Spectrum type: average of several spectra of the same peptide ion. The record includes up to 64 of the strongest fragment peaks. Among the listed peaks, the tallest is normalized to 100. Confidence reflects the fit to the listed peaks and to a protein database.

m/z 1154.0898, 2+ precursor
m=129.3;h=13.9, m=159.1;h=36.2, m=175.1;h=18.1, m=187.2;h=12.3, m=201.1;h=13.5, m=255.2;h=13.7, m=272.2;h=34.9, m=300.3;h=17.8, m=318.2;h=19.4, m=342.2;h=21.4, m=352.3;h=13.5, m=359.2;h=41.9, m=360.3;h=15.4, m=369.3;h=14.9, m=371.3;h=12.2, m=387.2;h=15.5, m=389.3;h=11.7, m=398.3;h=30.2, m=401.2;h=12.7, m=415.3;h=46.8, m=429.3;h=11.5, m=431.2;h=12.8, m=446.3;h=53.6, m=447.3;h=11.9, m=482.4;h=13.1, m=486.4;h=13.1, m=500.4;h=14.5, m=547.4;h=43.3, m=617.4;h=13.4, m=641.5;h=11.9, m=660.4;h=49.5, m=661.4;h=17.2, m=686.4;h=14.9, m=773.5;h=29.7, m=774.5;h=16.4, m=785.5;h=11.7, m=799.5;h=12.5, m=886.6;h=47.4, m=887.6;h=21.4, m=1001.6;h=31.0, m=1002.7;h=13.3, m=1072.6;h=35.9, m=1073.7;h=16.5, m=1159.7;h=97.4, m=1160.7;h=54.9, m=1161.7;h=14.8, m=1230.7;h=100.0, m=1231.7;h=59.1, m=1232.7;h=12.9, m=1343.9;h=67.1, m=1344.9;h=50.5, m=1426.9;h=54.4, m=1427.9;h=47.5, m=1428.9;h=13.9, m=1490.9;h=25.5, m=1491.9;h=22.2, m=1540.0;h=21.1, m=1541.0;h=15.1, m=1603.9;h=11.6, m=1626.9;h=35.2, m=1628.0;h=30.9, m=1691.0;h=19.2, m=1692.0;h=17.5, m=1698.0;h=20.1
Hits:
1. WLDMASLM(ox)LASADLLLTSPSR	confident
Modified residues: oxidation on M8; Formula: C101H167N25O32S2; Calculated monoisotopic mass: 2306.1650 Da; Matched intensity: 67%; Cleavages seen: 17 of 20; Order not fixed by the main ion series: W1-L2, M4-A5, P19-S20
Explained peaks: 175.1 is y1+ | 272.2 is a2+ | 300.3 is b2+ | 342.2 is y3-NH3+ | 359.2 is y3+ | 387.2 is a3+ | 415.3 is b3+ | 429.3 is y4-NH3+ | 446.3 is y4+ | 447.3 is y4+ iso1 | 547.4 is y5+ | 617.4 is b5+ | 660.4 is y6+ | 661.4 is y6+ iso1 | 686.4 is b6-H2O+ | 773.5 is y7+ | 774.5 is y7+ iso1 | 799.5 is b7-H2O+ | 886.6 is y8+ | 887.6 is y8+ iso1 | 1001.6 is y9+ | 1002.7 is y9+ iso1 | 1072.6 is y10+ | 1073.7 is y10+ iso1 | 1159.7 is y11+ | 1160.7 is y11+ iso1 | 1230.7 is y12+ | 1231.7 is y12+ iso1 | 1343.9 is y13+ | 1344.9 is y13+ iso1 | 1490.9 is y14+ | 1491.9 is y14+ iso1 | 1603.9 is y15+ | 1691.0 is y16+ | 1692.0 is y16+ iso1

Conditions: Sample source (organism): Zea mays. Fragmentation: HCD. Fragment m/z values are accurate only to about 0.5.